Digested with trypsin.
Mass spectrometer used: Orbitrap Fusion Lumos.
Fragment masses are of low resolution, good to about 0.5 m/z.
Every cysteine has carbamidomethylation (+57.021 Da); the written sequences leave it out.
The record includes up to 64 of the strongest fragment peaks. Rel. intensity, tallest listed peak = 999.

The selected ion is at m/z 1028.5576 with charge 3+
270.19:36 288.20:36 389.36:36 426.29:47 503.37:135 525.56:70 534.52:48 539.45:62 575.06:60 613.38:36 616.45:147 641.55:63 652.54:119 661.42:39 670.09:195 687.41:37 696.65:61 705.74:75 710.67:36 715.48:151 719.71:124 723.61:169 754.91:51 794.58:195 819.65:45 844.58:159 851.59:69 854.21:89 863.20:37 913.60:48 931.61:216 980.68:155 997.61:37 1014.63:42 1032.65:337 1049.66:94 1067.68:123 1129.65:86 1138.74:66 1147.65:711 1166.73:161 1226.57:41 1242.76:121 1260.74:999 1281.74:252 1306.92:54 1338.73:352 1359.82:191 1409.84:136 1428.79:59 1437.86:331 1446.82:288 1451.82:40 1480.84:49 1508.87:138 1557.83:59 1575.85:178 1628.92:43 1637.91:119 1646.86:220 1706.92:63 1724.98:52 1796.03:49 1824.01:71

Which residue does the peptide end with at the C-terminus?
Residue: arginine (R).

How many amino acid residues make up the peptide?
Peptide length = 30 residues.

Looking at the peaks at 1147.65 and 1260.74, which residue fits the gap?
The spacing comes out at 113.09. That corresponds to leucine or isoleucine (L/I), residue mass 113.08.

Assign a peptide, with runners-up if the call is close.
RVGLLLAAGESVDGVAESVIDTSEVINTLR
Estimated probability: 99%
Lower-ranked matches: none

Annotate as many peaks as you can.
1260.74,y11
1147.65,y10
1338.73,b14
1032.65,y9
1437.86,b15
1446.82,y13
1281.74,b13
1646.86,y15
931.61,y8
670.09,b14 2+
794.58,b8
1359.82,y12
1575.85,y14
723.61,b7
1166.73,b12
844.58,y7
980.68,b10
715.48,y6
616.45,y5
1508.87,b16
1409.84,a15
503.37,y4
719.71,b15 2+
1067.68,b11
1242.76,y11-H2O
652.54,b6
1637.91,b17
1049.66,b11-H2O
854.21,b18-H2O 2+
1129.65,y10-H2O
1824.01,b19
851.59,b9
1138.74,a12
641.55,b13 2+
1706.92,b18-H2O
539.45,b5
1428.79,y13-H2O
1557.83,y14-H2O
1724.98,b18
754.91,b16 2+
534.52,b11 2+
913.60,y8-H2O
426.29,b4
819.65,b17 2+
1628.92,y15-H2O
1014.63,y9-H2O
863.20,b18 2+
389.36,y3
288.20,y2
710.67,b15-H2O 2+

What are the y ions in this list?
y2, y3, y4, y5, y6, y7, y8, y9, y10, y11, y12, y13, y14 and y15.